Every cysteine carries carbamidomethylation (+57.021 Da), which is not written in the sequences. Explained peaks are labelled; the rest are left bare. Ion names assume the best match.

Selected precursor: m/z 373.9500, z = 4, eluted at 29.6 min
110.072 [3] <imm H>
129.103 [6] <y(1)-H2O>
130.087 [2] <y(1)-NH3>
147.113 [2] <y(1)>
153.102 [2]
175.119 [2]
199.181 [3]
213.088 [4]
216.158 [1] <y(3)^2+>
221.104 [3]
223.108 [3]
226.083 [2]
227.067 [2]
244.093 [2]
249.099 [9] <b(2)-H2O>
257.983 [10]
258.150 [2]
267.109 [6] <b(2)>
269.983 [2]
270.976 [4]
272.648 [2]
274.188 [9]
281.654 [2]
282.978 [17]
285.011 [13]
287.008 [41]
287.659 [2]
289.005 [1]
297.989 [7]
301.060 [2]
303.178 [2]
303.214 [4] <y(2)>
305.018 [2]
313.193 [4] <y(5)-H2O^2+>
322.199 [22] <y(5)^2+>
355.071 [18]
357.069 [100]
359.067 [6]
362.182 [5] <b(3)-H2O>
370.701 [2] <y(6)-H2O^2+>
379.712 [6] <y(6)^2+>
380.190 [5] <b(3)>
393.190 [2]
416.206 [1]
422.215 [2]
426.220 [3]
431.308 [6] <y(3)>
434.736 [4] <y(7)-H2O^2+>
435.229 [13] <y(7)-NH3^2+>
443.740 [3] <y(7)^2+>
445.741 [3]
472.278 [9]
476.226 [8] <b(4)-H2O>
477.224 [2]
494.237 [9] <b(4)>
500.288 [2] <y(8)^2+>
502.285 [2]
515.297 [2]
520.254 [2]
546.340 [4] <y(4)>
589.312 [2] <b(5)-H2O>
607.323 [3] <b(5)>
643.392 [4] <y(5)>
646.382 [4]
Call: EHLNIQDPDKRK
Assignment confidence: 0.90
Alternatives: none found
Chemical formula: C63H105N21O21; Theoretical neutral mass: 1491.7794 Da; Precursor mass error: -5.7 ppm; Backbone bonds with an ion: 10 of 11; Protein match: Spermatogenesis-defective protein 39 homolog (VIPAS39, Q9H9C1); Protein's organism: Homo sapiens; Stretches of unproven order: E1-H2

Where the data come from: Biological source: Homo sapiens. The enzyme used for digestion was trypsin. Precursor fragmentation: HCD.